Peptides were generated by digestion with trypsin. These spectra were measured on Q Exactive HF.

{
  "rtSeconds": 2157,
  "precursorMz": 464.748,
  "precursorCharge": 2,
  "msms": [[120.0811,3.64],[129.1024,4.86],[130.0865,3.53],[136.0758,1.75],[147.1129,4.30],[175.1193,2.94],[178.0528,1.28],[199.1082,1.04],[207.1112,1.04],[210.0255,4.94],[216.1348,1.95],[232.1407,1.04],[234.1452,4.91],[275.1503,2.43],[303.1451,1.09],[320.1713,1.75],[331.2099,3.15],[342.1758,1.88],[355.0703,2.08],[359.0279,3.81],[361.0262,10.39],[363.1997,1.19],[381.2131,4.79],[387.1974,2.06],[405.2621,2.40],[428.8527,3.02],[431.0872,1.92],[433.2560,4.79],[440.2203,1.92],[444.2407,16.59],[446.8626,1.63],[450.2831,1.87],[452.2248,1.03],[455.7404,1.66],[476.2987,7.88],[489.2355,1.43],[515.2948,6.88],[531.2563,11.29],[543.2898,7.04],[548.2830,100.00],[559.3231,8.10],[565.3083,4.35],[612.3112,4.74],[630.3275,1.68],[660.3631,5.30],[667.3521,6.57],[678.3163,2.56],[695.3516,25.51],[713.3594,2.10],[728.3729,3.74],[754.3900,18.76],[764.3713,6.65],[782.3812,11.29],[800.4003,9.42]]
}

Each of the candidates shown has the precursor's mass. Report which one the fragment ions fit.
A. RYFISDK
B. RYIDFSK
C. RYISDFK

Pick B, RYIDFSK.

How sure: high
Explained peaks: immonium F = 120.0811, y1-H2O = 129.1024, y1-NH3 = 130.0865, immonium Y = 136.0758, y1 = 147.1129, y2-H2O = 216.1348, y2 = 234.1452, b2-NH3 = 303.1451, b2 = 320.1713, y3-H2O = 363.1997, y3 = 381.2131, a3 = 405.2621, b3 = 433.2560, p-H2O^2 = 455.7404, b4-NH3 = 531.2563, b4 = 548.2830, a5 = 667.3521, b5 = 695.3516, a6 = 754.3900, b6-H2O = 764.3713, b6 = 782.3812